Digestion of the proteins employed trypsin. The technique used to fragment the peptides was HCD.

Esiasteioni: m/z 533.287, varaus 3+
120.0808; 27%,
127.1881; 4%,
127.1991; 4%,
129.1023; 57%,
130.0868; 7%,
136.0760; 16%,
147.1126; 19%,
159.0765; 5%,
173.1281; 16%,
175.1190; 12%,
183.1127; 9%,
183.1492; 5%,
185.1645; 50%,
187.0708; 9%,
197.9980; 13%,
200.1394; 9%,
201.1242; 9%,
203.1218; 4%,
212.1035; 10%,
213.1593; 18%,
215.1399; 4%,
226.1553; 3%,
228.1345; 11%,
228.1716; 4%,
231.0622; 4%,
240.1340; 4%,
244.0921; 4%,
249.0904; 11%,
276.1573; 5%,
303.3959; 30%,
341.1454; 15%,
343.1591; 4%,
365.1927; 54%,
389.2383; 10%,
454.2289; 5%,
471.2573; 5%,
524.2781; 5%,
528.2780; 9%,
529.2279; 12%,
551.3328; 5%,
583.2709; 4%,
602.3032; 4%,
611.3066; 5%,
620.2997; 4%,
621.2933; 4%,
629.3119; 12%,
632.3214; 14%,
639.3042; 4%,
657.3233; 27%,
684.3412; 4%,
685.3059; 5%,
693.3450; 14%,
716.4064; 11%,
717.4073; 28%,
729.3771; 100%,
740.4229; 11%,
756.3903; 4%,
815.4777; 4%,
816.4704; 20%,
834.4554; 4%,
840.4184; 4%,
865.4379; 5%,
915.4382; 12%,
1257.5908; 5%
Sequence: IVKPSGTGEPNELEK 99%
PTMs: none; Chemical formula: C69H116N18O25; Calculated monoisotopic mass: 1596.8359 Da; Matched intensity: 57%; Bond coverage: 9 of 14; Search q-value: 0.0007; Measured neutral mass: 1596.839 Da; Order not fixed by the main ion series: I1-V2, P4-T7, N11-E12
Peak identities: 129.1023 y1-H2O, 130.0868 y1-NH3, 147.1126 y1, 159.0765 internal-GT, 185.1645 a2, 187.0708 internal-GE, 212.1035 internal-PN, 213.1593 b2, 226.1553 internal-KP, 228.1716 internal-VK, 244.0921 internal-NE, 276.1573 y2, 341.1454 internal-EPN, 343.1591 internal-PSGT, 365.1927 y6++, 389.2383 y3, 454.2289 internal-PNEL, 529.2279 internal-PSGTGE, 583.2709 internal-PNELE, 620.2997 y12-H2O++, 632.3214 y5, 684.3412 y13-H2O++, 693.3450 y13++, 729.3771 y6, 740.4229 b8, 840.4184 y7-H2O, 915.4382 y8, 1257.5908 y12